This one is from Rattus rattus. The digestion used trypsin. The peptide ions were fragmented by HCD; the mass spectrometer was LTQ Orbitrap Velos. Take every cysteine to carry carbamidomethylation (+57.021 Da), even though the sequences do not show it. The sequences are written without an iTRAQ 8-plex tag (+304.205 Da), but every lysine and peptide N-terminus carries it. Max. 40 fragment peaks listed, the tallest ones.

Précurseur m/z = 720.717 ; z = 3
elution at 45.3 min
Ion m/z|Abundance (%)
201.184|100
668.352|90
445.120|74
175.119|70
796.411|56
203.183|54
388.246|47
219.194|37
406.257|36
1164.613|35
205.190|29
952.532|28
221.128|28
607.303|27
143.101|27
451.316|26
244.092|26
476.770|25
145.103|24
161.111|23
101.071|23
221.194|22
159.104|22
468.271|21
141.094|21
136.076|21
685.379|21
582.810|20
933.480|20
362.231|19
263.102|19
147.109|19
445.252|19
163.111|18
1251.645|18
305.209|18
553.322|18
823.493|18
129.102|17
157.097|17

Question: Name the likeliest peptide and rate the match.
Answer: TFDQLSPDESKER
Certainty: firm, 99%
Not ruled out: nothing close

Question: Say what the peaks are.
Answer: 101.07 (imm. Q), 175.12 (y1), 305.21 (intact tag), 406.26 (b1), 476.77 (y5++), 553.32 (b2), 582.81 (y7++), 668.35 (b3), 796.41 (b4), 823.49 (y4), 952.53 (y5), 1164.61 (y7), 1251.65 (y8)